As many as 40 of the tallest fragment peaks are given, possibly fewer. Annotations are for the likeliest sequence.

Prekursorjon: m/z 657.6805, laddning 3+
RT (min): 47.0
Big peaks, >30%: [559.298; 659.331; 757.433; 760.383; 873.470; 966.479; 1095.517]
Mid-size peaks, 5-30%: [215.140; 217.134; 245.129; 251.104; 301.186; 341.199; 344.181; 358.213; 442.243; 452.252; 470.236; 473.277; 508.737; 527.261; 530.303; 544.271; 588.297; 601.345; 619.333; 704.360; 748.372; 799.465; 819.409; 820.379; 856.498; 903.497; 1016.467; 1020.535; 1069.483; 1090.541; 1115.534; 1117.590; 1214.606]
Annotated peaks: 757.433: y9, 1016.467: b9, 530.303: y6, 1115.534: b10, 601.345: y7, 1214.606: b11, 508.737: b9 2+, 473.277: y5, 856.498: y10, 215.140: b2
Match: TIVDHTYDAVVVGAGGAGLR
Reliability: 90%
Modifications: none
Calculated mass: 1970.0221 Da
Error: -1.3 ppm
Matched intensity: 20%
Cleavages seen: 7 of 19
Observed mass: 1970.020 Da
Order taken from the database: T1-I2, V3-A9, V12-G13, G16-R20

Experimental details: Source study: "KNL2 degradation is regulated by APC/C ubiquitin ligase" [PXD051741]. The origin of the sample is Arabidopsis thaliana. Recorded for this sample: extract: IgG bead affinity purification, in-gel tryptic digest. Enzyme: trypsin. Instrument used: maXis.